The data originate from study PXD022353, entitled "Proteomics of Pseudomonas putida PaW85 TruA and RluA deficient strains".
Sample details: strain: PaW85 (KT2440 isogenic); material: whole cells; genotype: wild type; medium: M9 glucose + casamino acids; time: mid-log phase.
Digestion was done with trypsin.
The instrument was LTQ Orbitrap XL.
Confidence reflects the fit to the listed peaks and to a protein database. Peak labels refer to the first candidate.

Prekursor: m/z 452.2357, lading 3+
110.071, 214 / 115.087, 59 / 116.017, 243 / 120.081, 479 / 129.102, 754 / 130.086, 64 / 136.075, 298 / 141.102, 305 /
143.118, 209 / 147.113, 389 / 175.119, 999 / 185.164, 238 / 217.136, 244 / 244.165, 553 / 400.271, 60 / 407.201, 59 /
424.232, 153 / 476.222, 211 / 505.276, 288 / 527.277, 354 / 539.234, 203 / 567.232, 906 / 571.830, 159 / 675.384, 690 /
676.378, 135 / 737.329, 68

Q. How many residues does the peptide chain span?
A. The peptide is 11 residues long.

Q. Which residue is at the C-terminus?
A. K = lysine.

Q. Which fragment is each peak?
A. [(567.23, "b4"), (129.10, "y1-H2O"), (675.38, "y6"), (244.17, "y2"), (120.08, "imm F"), (147.11, "y1"), (136.08, "imm Y"), (505.28, "y4"), (539.23, "a4"), (737.33, "b6"), (130.09, "y1-NH3"), (407.20, "b3")]

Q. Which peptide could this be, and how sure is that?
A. {"RYSC(cam)IGLFNPK": 0.99}

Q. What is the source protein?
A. RNA methyltransferase, TrmH family (PP_4585, Q88E81), residues 5 to 15.

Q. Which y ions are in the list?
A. y1, y2, y4 and y6.